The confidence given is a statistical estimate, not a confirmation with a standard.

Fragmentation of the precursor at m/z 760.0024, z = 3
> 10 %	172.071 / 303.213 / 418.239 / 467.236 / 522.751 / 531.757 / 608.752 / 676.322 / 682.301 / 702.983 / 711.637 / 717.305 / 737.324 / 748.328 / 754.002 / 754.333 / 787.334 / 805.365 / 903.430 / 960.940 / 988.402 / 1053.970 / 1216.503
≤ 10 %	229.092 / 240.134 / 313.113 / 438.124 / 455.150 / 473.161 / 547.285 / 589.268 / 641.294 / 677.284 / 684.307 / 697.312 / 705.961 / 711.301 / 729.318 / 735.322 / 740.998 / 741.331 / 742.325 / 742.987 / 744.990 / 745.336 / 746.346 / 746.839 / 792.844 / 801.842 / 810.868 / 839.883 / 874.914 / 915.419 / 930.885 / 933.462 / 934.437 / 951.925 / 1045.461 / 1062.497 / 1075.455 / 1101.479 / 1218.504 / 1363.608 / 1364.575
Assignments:
- 303.213: y2+
- 418.239: y3+
- 547.285: y4+
- 676.322: y5+
- 805.365: y6+
- 933.462: y7+
- 467.236: y7++
- 1062.497: y8+
- 531.757: y8++
- 589.268: y9++
- 682.301: y11++
- 746.346: y12++
- 810.868: y13++
- 874.914: y14++
- 903.430: y15++
- 960.940: y16++
- 1053.970: y18++
- 702.983: y18+++
- 740.998: y19+++
- 172.071: b2+
- 229.092: b3+
- 473.161: b5+
- 915.419: b9+
- 1101.479: b11+
- 1216.503: b12+
- 608.752: b12++
- 737.324: b14++
- 801.842: b15++
- 930.885: b17++
- 988.402: b18++
- 522.751: y8-H2O++
- 951.925: y16-H2O++
- 455.150: b5-H2O+
- 792.844: b15-H2O++
- 754.002: parent-H2O+++
- 754.333: parent-NH3+++
- 741.331: y19+++ iso1
Proposed peptide: GNGEDGKEKGEDEKEEEDRK
Posterior probability: 0.90
Mods: none | Error: -6.1 ppm | Intensity explained: 72% | Taxon: Homo sapiens | Residues the ladder does not order: G10-E11, R19-K20

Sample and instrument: Source organism: Homo sapiens. Sample details: strain: K562; treatment: none (nuclear proteome); extract: nuclear extract, FASP digest; method: label-free, SAX fractionation; fraction: SAX pH 4. enzyme=trypsin. Fragmentation was carried out by HCD.